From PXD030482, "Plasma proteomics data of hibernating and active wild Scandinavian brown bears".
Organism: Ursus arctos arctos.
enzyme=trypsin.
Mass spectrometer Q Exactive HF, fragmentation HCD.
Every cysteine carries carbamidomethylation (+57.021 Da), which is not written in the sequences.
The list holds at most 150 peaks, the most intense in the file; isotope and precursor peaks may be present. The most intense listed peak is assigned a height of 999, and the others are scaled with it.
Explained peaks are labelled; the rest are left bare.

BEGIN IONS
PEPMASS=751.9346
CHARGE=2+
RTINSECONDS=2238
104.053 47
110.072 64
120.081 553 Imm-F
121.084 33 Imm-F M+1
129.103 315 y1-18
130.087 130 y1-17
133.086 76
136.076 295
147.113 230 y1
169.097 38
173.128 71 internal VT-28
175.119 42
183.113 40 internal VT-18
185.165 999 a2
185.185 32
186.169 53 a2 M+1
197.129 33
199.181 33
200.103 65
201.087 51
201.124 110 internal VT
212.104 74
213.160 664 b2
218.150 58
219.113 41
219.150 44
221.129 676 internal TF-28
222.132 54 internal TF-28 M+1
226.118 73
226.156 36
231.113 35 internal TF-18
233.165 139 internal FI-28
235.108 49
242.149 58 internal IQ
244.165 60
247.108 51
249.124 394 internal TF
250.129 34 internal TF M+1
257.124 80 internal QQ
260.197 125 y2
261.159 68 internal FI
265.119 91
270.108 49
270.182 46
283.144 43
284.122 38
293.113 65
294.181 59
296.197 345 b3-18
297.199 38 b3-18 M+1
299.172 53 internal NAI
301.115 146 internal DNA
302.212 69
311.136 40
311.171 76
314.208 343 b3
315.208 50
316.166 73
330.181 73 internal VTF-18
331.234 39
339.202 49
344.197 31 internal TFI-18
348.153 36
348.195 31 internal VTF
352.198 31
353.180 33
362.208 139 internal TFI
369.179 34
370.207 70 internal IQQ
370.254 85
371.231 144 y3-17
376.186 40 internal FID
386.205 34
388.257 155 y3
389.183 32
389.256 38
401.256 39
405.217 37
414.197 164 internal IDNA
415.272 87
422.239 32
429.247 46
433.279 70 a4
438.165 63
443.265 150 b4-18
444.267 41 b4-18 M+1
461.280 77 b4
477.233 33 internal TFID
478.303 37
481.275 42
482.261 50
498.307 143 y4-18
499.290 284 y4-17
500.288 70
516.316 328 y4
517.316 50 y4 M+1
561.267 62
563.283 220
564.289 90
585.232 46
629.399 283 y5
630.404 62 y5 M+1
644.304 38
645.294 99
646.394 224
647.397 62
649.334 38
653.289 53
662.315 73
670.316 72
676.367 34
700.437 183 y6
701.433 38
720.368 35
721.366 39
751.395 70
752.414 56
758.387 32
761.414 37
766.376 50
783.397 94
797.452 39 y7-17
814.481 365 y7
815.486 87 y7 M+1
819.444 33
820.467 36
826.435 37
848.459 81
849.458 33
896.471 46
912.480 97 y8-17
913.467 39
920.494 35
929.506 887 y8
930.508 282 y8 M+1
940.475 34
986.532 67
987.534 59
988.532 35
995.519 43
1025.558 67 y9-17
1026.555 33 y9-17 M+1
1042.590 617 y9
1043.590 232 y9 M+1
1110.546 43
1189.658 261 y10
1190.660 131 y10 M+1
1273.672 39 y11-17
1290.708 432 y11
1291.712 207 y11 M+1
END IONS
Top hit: LVTFIDNAIQQLK
Chance of being right: 0.99
Also possible: n/a
Theoretical neutral mass: 1501.8504 Da
Precursor mass error: +2.8 ppm
Share of listed intensity explained: 71%
Bonds covered: 11 of 12
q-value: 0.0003
Observed mass: 1501.855 Da